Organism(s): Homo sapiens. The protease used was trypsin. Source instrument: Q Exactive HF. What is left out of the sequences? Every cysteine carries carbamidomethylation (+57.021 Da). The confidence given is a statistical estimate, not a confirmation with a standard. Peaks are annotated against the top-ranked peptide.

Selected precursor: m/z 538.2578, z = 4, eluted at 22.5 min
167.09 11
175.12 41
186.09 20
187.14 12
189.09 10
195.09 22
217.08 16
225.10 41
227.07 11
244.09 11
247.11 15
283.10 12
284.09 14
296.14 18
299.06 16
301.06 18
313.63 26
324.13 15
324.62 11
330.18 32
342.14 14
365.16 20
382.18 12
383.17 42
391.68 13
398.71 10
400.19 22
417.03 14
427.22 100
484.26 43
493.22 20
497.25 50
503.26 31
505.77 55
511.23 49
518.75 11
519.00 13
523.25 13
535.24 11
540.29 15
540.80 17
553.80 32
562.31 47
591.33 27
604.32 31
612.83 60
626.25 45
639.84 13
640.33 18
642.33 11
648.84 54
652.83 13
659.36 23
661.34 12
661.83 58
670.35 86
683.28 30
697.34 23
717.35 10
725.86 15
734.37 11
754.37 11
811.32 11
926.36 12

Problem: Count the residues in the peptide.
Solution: Residue count: 20.

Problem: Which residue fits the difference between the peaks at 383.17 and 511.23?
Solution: A difference of 128.06 is observed; it matches glutamine (Q), residue mass 128.06.

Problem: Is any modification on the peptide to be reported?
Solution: Modified: yes (citrullination on R12).

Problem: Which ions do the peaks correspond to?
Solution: 175.12 (y1) | 562.31 (y5) | 659.36 (y6) | 330.18 (y6++) | 398.71 (y7++) | 427.22 (y8++) | 505.77 (y9++) | 612.83 (y11++) | 670.35 (y12++) | 734.37 (y13++) | 225.10 (b2) | 296.14 (b3) | 383.17 (b4) | 511.23 (b5) | 626.25 (b6) | 313.63 (b6++) | 683.28 (b7) | 342.14 (b7++) | 926.36 (b9) | 642.33 (y6-NH3) | 497.25 (y9-NH3++) | 553.80 (y10-NH3++) | 604.32 (y11-NH3++) | 661.34 (y12-H2O++) | 661.83 (y12-NH3++) | 725.86 (y13-NH3++) | 754.37 (y14-NH3++) | 365.16 (b4-H2O) | 493.22 (b5-H2O) | 247.11 (b5-H2O++) | 167.09 (internal-GH-CO) | 186.09 (internal-GQ) | 189.09 (internal-DT-CO) | 195.09 (internal-GH) | 217.08 (internal-DT) | 244.09 (internal-QD)

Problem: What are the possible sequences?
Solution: HSASQDGQDTIR[+0.9840]GHPGSSRR
Certainty: 0.90

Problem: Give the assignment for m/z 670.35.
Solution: m/z 670.35: y12++, the last 12 residues (DTIRGHPGSSRR), charge 2+.

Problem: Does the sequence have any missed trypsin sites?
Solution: Yes, 1: after R19.